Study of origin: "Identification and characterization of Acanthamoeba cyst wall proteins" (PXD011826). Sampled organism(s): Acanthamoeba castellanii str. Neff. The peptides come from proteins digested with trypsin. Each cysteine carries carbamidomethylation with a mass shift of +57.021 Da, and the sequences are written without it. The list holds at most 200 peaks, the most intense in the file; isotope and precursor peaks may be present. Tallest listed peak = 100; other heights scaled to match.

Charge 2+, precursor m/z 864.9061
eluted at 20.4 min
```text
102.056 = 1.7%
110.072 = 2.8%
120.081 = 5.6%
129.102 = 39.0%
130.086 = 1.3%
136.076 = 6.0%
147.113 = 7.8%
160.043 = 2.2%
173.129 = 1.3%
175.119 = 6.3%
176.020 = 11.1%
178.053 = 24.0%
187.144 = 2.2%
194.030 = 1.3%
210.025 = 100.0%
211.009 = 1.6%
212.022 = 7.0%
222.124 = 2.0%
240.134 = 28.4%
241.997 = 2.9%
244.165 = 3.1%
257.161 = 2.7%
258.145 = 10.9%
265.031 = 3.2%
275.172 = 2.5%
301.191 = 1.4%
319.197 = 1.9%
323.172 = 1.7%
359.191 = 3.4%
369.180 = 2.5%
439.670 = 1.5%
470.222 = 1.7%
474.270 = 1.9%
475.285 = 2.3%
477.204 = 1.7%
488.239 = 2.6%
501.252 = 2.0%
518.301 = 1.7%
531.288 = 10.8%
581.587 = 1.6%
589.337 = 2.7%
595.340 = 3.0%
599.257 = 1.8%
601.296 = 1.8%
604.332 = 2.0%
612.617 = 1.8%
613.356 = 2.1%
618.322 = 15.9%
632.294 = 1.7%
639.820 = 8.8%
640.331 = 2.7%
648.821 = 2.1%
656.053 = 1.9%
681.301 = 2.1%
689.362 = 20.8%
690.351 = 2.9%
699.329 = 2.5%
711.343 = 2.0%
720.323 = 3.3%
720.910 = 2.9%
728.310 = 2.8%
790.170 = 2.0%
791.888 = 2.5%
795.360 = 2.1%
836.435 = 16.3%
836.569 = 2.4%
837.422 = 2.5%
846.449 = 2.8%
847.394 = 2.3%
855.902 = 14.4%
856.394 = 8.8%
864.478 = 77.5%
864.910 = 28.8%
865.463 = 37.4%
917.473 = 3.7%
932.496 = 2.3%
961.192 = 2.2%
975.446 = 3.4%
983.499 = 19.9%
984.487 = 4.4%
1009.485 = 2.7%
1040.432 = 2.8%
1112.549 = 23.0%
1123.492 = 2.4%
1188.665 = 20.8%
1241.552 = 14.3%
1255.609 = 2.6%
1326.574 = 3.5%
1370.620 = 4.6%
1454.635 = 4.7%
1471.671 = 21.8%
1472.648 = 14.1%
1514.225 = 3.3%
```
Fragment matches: y(1) = 147.11, y(2) = 275.17, y(4) = 474.27, y(5) = 531.29, y(12) = 1370.62, y(13) = 1471.67, b(2) = 258.15, b(3) = 359.19, b(4) = 488.24, b(12) = 1326.57, b(13) = 1454.64, y(1)-H2O = 129.10, y(1)-NH3 = 130.09, y(2)-H2O = 257.16, y(14)-NH3(2+) = 791.89, b(2)-H2O = 240.13, b(4)-H2O = 470.22, a(1) = 102.06, p-H2O(2+) = 855.90, p(2+) = 864.91, F immonium = 120.08
Peptide call: EKTEDEFFATGAQQK
ID confidence: 0.98
Other contenders: none
Modifications: none; Formula: C75H113N19O28; Theoretical neutral mass: 1727.8002 Da; Mass error: -1.5 ppm; Explained intensity: 26%; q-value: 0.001; Source protein: Large ribosomal subunit protein eL6 (ACA1_369520, L8GY75); Location: 182-196; Protein's organism: Acanthamoeba castellanii; Measured neutral mass: 1727.798 Da